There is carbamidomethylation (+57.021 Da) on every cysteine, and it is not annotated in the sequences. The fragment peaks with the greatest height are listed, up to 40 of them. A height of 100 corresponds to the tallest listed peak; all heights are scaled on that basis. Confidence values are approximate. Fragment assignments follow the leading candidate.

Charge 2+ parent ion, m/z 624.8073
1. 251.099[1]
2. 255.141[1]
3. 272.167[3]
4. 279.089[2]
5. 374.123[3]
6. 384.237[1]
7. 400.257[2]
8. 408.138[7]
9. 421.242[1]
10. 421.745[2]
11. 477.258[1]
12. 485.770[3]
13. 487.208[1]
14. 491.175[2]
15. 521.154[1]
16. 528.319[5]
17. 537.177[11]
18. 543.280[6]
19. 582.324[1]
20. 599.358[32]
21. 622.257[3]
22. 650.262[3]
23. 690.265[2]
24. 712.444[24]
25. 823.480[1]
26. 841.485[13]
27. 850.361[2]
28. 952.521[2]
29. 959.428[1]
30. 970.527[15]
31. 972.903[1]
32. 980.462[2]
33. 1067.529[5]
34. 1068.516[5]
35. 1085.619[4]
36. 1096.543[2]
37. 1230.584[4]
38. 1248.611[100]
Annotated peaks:
mz,ion
251.099,a2
255.141,y2-NH3
272.167,y2
408.138,b3
421.242,y7++
477.258,y8-NH3++
485.770,y8++
528.319,y4
537.177,b4
543.280,y9++
582.324,y5-NH3
599.358,y5
650.262,b5
712.444,y6
823.480,y7-H2O
841.485,y7
952.521,y8-H2O
959.428,b8-H2O
970.527,y8
1067.529,y9-H2O
1068.516,y9-NH3
1248.611,parent
Possible sequences:
  YDEEIAQKPR | almost certain
Molecular formula: C54H85N15O19 | Monoisotopic mass: 1247.6146 Da | Precursor mass error: -11.7 ppm | Share of listed intensity explained: 88% | Cleavages seen: 7 of 9 | From protein: threonine--tRNA ligase (PDIGIT_LOCUS12153, A0A9W4UN39) | Protein's organism: Periconia digitata

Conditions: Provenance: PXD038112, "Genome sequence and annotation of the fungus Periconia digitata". The sample analysed here came from Periconia digitata. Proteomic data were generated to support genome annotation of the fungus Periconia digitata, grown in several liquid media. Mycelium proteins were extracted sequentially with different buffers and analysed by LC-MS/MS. Conditions of this sample: strain: Y3 (CNCM I-4278); material: mycelium. enzyme=trypsin. Note that the instrument was timsTOF Pro.